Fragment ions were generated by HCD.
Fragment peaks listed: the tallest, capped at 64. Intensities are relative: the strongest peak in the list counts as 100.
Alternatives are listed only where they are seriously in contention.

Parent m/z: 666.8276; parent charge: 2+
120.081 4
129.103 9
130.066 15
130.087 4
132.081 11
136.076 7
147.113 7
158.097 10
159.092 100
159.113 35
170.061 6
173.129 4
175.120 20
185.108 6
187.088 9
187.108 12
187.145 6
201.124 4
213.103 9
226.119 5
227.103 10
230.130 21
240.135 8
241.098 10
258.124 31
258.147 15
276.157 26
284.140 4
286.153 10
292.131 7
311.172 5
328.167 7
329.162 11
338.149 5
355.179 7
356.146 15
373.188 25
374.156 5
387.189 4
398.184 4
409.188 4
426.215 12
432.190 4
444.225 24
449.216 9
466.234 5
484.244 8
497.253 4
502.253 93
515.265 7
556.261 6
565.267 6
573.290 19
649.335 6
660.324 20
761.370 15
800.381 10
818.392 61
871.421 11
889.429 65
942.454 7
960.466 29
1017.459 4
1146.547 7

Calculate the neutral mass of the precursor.
1331.641 Da = 2 × (m/z − 1.00728).

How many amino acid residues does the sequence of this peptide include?
A total of 13 residues.

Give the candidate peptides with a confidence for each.
SVWAAGTSAPEEK - very high

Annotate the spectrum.
m/z 129.103: y1-H2O
m/z 130.087: y1-NH3
m/z 147.113: y1
m/z 159.092: imm. W
m/z 159.113: a2
m/z 187.108: b2
m/z 227.103: PE internal
m/z 230.130: WA-CO internal
m/z 258.124: WA internal
m/z 258.147: y2-H2O
m/z 276.157: y2
m/z 286.153: VW internal
m/z 329.162: WAA internal
m/z 355.179: b3-H2O
m/z 356.146: PEE internal
m/z 373.188: b3
m/z 387.189: y3-H2O
m/z 426.215: b4-H2O
m/z 444.225: b4
m/z 484.244: y4-H2O
m/z 497.253: b5-H2O
m/z 502.253: y4
m/z 515.265: b5
m/z 556.261: y5-NH3
m/z 565.267: y11-NH3++
m/z 573.290: y5
m/z 660.324: y6
m/z 761.370: y7
m/z 800.381: y8-H2O
m/z 818.392: y8
m/z 871.421: y9-H2O
m/z 889.429: y9
m/z 942.454: y10-H2O
m/z 960.466: y10
m/z 1146.547: y11

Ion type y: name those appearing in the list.
y1, y2, y4, y5, y6, y7, y8, y9, y10 and y11.

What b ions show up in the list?
b2, b3, b4 and b5.

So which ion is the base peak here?
The ion imm. W gives the peak at m/z 159.092; it corresponds to the immonium ion of tryptophan.